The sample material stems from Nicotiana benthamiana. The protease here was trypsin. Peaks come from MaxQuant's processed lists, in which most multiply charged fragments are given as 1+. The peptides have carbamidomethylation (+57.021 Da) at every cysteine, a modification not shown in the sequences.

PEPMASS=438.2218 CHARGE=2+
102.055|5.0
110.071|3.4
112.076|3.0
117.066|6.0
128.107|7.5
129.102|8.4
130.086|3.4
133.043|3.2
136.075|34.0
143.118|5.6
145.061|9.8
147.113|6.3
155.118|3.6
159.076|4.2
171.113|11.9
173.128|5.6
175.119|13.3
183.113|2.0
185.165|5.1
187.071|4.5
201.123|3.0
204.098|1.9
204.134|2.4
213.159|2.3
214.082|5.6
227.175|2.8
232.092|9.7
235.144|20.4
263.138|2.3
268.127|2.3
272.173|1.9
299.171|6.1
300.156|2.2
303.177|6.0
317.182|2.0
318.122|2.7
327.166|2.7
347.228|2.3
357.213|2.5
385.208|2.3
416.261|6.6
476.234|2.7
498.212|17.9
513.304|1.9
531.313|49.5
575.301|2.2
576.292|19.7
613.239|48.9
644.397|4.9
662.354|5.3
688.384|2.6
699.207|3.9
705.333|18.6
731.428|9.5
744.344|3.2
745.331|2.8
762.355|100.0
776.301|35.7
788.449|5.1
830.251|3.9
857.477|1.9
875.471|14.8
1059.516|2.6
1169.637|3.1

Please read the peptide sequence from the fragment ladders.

The neutral mass of the precursor (m/z 438.2218, 2+) is 874.429 Da.

y fragments, read from the C-terminus, starting with one water and one proton (19.018):
y1 175.119: +156.101 = R
y2 303.177: +128.058 = Q
y3 416.261: +113.084 = L/I
y4 576.292: +160.031 = C(+57.02)
y5 705.333: +129.041 = E
y6 762.355: +57.022 = G
Last y ion to whole peptide (MH+): 113.08 = L/I

b series, read from the N-terminus, beginning at a proton (1.007):
b2 171.113: +170.106 = maybe A + V, or G + L/I; order not shown
b3 300.156: +129.043 = E

So the match is IGECIQR, and its mass works out to 874.433 Da. The steps do not tell L from I, so the letters chosen there are not shown by the ladders.

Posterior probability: 99%
Explained peaks:
m/z 102.06: immonium E
m/z 133.04: immonium C(cam)
m/z 143.12: a2
m/z 171.11: b2
m/z 175.12: y1
m/z 300.16: b3
m/z 303.18: y2
m/z 416.26: y3
m/z 576.29: y4
m/z 705.33: y5
m/z 744.34: y6-H2O
m/z 745.33: y6-NH3
m/z 762.36: y6